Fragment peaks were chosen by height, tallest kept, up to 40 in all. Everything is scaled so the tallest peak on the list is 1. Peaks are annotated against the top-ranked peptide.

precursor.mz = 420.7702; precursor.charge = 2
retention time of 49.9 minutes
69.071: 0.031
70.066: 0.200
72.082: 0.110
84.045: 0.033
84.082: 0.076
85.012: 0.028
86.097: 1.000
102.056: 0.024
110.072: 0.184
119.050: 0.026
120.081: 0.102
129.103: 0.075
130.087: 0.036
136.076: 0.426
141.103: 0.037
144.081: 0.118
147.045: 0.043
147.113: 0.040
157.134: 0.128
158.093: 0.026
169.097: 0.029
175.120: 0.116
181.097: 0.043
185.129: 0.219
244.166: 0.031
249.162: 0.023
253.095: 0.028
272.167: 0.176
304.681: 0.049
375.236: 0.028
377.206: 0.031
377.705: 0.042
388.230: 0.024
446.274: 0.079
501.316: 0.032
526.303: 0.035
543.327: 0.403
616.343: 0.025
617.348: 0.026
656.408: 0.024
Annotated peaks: y(1) 175.120 | y(3) 375.236 | y(4) 446.274 | y(5) 543.327 | y(5)++ 272.167 | y(6) 656.408 | b(2) 185.129 | y(1)-NH3 158.093 | y(5)-NH3 526.303 | a(2) 157.134 | internal PA-CO 141.103 | internal PA 169.097 | Imm-P 70.066 | Imm-L/I 86.097
Peptide: LAIPASLR
Match confidence: almost certain
Modifications: none; Formula: C38H69N11O10; Theoretical neutral mass: 839.5229 Da; Backbone bonds with an ion: 5 of 7; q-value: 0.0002; Precursor neutral mass: 839.526 Da

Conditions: Organisms in this study: Candidatus Kuenenia stuttgartensis and Candidatus Brocadia sapporoensis. Recorded for this sample: material: enrichment culture biomass. The protease used was trypsin. Instrument used: Q Exactive. Fragmentation used: HCD.